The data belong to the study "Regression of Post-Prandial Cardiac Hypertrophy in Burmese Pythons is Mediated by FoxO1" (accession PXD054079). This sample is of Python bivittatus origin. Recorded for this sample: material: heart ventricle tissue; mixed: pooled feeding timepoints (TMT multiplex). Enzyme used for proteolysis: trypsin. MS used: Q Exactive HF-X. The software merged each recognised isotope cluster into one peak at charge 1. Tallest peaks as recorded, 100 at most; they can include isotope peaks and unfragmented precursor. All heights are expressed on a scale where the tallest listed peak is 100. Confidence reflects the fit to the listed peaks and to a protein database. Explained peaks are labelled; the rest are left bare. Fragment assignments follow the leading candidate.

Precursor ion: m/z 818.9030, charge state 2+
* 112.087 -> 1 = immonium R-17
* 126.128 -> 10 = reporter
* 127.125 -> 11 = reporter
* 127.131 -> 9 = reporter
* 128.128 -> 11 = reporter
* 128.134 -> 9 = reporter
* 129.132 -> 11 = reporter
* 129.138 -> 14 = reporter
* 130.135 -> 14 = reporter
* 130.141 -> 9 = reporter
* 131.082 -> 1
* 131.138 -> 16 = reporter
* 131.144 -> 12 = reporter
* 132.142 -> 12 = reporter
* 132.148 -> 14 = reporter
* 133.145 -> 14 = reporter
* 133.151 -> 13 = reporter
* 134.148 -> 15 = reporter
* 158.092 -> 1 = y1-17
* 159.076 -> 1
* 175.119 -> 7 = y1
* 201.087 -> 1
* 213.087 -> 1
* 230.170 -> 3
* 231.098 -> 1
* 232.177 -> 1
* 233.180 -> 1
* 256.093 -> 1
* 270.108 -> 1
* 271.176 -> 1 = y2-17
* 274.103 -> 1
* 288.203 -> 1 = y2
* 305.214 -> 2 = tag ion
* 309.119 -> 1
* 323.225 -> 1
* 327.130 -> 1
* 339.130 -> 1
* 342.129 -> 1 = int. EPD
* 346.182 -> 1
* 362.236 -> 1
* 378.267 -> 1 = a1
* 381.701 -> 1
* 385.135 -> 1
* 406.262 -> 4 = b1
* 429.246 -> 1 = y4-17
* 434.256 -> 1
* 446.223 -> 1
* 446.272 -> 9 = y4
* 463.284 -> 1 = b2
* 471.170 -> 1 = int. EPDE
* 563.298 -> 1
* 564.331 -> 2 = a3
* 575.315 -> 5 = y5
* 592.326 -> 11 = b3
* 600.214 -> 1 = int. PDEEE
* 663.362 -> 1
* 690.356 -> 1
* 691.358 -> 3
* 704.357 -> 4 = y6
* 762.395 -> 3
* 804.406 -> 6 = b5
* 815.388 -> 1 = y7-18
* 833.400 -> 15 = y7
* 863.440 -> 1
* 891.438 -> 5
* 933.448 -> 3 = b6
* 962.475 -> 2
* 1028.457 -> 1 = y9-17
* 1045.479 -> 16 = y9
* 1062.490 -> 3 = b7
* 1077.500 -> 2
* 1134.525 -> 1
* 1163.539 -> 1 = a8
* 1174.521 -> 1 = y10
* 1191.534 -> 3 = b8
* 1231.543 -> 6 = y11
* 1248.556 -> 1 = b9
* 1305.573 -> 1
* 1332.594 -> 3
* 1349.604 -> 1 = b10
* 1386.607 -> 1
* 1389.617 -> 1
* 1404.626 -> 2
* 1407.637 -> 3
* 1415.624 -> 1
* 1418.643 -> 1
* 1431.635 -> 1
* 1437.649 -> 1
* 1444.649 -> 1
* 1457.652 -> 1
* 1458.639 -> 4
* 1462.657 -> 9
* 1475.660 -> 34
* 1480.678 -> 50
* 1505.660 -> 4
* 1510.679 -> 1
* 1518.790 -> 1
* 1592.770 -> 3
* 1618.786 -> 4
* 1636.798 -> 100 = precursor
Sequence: (tmtpro)-TGEPDEEEGTLR
ID confidence: near certain
Theoretical neutral mass: 1635.7912 Da | Intensity explained: 72% | Bond coverage: 10 of 11 | Protein: FXYD domain-containing ion transport regulator (LOC103060740, A0A9F2RAW3) | Position in protein: 69-80 | Neutral mass: 1635.791 Da